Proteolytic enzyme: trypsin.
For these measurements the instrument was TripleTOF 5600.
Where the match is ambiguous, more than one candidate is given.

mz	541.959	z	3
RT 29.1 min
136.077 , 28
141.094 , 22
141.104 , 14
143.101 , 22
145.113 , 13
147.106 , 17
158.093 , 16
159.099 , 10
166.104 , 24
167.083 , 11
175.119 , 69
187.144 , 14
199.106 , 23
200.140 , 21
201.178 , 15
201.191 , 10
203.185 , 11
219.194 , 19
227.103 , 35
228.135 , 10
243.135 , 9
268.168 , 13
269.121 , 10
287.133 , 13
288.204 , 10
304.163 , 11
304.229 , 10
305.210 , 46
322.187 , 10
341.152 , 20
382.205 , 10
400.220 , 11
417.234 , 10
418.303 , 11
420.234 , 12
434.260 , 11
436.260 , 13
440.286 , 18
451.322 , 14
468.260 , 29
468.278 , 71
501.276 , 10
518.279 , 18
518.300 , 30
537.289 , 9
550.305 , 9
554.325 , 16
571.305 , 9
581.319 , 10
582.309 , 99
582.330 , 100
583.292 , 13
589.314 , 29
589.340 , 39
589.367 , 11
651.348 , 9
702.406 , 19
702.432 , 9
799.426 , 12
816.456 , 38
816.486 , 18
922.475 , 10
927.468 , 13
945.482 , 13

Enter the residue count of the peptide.
It has 11 residues.

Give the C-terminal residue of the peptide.
Arginine, R.

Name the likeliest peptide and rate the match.
[iTRAQ8plex]-YNPENLATLER - 0.99

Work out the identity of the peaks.
imm. Y	136.077
y1-NH3	158.093
y1	175.119
int NL-CO	200.140
int PE	227.103
int NL	228.135
int LE	243.135
y2-NH3	287.133
y2	304.163
y3-NH3	400.220
a1	440.286
b1	468.278
y4-NH3	501.276
y4	518.300
a2	554.325
b2	582.309
y5	589.340
y6	702.406
y7-NH3	799.426
y7	816.456
b5	922.475
y8	945.482

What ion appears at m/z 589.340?
For m/z 589.340, the assignment is y5: the last 5 residues (ATLER), charge 1+.

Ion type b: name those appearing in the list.
b1, b2 and b5.

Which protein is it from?
Eukaryotic translation initiation factor 3 subunit K (EIF3K, A0ABI8ABP3), residues 21 to 31.